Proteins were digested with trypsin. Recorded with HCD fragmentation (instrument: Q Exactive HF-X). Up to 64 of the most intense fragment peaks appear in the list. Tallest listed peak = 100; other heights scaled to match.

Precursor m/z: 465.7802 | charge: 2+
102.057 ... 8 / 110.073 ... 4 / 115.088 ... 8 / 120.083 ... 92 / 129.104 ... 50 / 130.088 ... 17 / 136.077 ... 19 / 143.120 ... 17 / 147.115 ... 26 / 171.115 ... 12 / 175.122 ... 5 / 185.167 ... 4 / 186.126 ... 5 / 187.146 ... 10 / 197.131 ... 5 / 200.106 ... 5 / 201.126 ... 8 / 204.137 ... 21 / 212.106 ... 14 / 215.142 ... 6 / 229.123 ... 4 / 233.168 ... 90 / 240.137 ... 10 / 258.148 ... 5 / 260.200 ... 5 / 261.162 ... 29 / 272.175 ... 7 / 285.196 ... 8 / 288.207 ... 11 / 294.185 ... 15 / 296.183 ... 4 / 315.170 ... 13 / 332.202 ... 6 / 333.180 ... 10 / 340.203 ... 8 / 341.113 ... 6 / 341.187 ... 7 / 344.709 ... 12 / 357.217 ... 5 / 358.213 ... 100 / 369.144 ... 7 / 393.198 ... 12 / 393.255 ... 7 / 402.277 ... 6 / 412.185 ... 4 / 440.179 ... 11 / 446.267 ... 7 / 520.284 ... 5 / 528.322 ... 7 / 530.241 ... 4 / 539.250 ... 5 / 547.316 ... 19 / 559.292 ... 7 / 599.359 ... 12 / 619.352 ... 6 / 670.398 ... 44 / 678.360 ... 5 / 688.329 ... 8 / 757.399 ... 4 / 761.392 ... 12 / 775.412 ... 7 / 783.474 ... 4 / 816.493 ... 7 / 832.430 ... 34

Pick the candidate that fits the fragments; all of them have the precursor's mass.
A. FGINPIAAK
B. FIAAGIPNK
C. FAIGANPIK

It's B: FIAAGIPNK.

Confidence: high, 99%
What each peak is:
| m/z | ion |
|---|---|
| 147.115 | y1 |
| 358.213 | y3 |
| 528.322 | y5 |
| 599.359 | y6 |
| 783.474 | y8 |
| 261.162 | b2 |
| 332.202 | b3 |
| 670.398 | b7 |
| 129.104 | y1-H2O |
| 130.088 | y1-NH3 |
| 340.203 | y3-H2O |
| 341.187 | y3-NH3 |
| 233.168 | a2 |
| 143.120 | internal GI-CO |
| 171.115 | internal GI |
| 200.106 | internal AAG |
| 212.106 | internal PN |
| 120.083 | immonium F |
Probable co-eluting peptide: VEKVYPMTLEGK (3+), giving y2 204.137, b2 229.123, y3 333.180, b3 357.217, y4 446.267, y5 547.316, b5 619.352, y6 678.360, y7 775.412